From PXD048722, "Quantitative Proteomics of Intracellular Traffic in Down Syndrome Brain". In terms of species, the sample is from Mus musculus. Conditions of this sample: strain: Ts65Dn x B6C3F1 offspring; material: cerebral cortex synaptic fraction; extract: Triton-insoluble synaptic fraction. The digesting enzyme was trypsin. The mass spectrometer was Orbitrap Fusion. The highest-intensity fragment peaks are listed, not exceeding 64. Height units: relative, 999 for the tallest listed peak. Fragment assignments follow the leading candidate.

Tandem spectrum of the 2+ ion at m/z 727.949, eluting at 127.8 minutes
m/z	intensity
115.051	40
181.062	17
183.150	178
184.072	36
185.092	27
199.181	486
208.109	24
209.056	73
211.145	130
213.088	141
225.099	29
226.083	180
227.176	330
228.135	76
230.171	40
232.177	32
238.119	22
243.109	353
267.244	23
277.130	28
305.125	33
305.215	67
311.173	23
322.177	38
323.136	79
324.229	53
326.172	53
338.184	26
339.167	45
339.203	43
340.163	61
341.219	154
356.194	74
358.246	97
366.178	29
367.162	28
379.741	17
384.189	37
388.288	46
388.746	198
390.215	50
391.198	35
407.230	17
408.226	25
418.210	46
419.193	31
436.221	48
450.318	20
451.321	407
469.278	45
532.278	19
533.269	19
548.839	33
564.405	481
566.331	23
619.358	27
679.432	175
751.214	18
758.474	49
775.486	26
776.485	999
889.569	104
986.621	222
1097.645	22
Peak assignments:
ion	m/z
y4	776.485
a2	199.181
y2	564.405
y1	451.321
int NQ	243.109
b2	227.176
y6	986.621
int PL-CO	183.150
y3	679.432
b3	341.219
int PD	213.088
int PL	211.145
y5	889.569
int IN	228.135
int INQ	356.194
cleaved tag	305.215
int NQP	340.163
int LPD	326.172
y4-H2O	758.474
b4	469.278
int QPL	339.203
y7-H2O 2+	548.839
int PD-CO	185.092
b5	566.331
y7-NH3	1097.645
Peptide call: LINQPLPDLK(+304.21) - near certain, 99%
Calculated monoisotopic mass: 1453.8829 Da; Bond coverage: 8 of 9; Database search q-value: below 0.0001; Protein: Microtubule-associated protein 2 (Map2, P20357); Protein positions: 1663-1672; Stretches of unproven order: none